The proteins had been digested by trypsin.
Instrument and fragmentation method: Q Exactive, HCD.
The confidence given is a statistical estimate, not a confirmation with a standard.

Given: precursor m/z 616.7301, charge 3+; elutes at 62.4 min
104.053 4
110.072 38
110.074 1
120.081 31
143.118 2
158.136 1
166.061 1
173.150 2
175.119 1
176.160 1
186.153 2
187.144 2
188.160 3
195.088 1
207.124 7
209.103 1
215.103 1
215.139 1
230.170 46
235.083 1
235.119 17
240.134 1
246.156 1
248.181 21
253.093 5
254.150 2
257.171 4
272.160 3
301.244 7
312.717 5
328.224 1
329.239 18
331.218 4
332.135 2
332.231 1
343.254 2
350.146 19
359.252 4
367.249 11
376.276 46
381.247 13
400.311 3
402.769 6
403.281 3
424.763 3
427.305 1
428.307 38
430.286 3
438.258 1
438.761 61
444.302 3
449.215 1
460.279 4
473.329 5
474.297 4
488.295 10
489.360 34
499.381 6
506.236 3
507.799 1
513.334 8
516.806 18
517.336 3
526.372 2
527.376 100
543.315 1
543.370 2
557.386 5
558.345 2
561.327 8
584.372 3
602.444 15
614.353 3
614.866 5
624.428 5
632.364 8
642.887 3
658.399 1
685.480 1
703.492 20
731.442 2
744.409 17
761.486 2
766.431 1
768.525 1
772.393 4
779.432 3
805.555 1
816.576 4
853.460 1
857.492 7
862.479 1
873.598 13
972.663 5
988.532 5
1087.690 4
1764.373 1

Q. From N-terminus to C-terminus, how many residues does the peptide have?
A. The peptide is 13 residues long.

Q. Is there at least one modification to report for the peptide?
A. Yes, specifically a TMT 6/10/11-plex tag on the N-terminus and a TMT 6/10/11-plex tag on K13.

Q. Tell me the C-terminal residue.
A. Lysine [K].

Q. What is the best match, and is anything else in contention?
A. [+229.1629]-VVVPHDVGLTILK[+229.1629] - 99%

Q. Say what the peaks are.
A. 110.072 [imm. H] | 187.144 [int LT-CO] | 207.124 [int PH-CO] | 215.103 [int DV] | 215.139 [int LT] | 230.170 [tag ion] | 235.119 [int PH] | 253.093 [int HD] | 254.150 [int GLT-H2O] | 272.160 [int GLT] | 301.244 [a1+] | 328.224 [int LTI] | 329.239 [b1+] | 350.146 [int PHD] | 359.252 [y1-NH3+] | 376.276 [y1+] | 381.247 [b5++] | 400.311 [a2+] | 428.307 [b2+] | 438.761 [b6++] | 449.215 [int VPHD] | 474.297 [y11+++] | 488.295 [b7++] | 489.360 [y2+] | 499.381 [a3+] | 506.236 [int PHDVG] | 507.799 [b8-H2O++] | 516.806 [b8++] | 527.376 [b3+] | 602.444 [y3+] | 614.866 [b10-H2O++] | 624.428 [b4+] | 685.480 [y4-H2O+] | 703.492 [y4+] | 761.486 [b5+] | 816.576 [y5+] | 873.598 [y6+] | 972.663 [y7+] | 1087.690 [y8+]